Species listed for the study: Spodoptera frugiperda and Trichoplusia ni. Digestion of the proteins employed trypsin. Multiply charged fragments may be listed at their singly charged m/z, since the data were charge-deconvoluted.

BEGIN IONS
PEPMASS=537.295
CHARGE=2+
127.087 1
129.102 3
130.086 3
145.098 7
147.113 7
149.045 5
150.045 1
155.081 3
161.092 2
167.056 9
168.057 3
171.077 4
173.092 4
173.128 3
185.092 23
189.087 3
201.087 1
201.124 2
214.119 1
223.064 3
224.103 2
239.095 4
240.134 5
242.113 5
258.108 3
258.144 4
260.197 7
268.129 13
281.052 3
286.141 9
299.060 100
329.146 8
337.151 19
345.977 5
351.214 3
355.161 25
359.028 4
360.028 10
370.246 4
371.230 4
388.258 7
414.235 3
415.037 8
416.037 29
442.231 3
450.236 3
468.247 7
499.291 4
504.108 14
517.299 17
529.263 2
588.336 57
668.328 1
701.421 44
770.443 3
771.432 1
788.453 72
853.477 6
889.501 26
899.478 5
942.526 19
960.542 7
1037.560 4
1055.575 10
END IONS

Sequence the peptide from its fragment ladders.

Precursor m/z 537.295, charge 2+, neutral mass 1072.575 Da.

The y ladder begins at 19.018 (water plus a proton) and is read from the C-terminus:
y1 147.113: +128.095 = K
y2 260.197: +113.084 = L/I
y3 388.258: +128.061 = Q
y4 517.299: +129.041 = E
y5 588.336: +71.037 = A
y6 701.421: +113.085 = L/I
y7 788.453: +87.032 = S
y8 889.501: +101.048 = T
y9 960.542: +71.041 = A
Intact peptide (MH+) less the final y ion: 113.04 = A with the terminal +42.01

b-ion series, N-terminus onward, starting at 1.007 (a proton):
b2 185.092: +184.085 = possibly P + S (order not shown)
b3 286.141: +101.049 = T

The peptide in the match is (+42.01)-AATSLAEQLK, at 1072.576 Da by calculation. These steps cannot tell L from I.

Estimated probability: 99%
Ions assigned: 147.113 y1; 260.197 y2; 388.258 y3; 517.299 y4; 588.336 y5; 701.421 y6; 351.214 y6²⁺; 788.453 y7; 889.501 y8; 960.542 y9; 185.092 b2; 286.141 b3; 129.102 y1-H2O; 130.086 y1-NH3; 370.246 y3-H2O; 371.230 y3-NH3; 499.291 y4-H2O; 770.443 y7-H2O; 771.432 y7-NH3; 942.526 y9-H2O; 268.129 b3-H2O; 355.161 b4-H2O; 468.247 b5-H2O; 668.328 b7-H2O; 258.144 a3; 145.098 internal-AT-CO; 155.081 internal-AT-H2O; 161.092 internal-TS-CO; 171.077 internal-TS-H2O; 173.092 internal-AT; 173.128 internal-SL-CO; 189.087 internal-TS; 201.087 internal-AE; 201.124 internal-SL; 258.108 internal-EQ; 329.146 internal-AEQ; 442.231 internal-LAEQ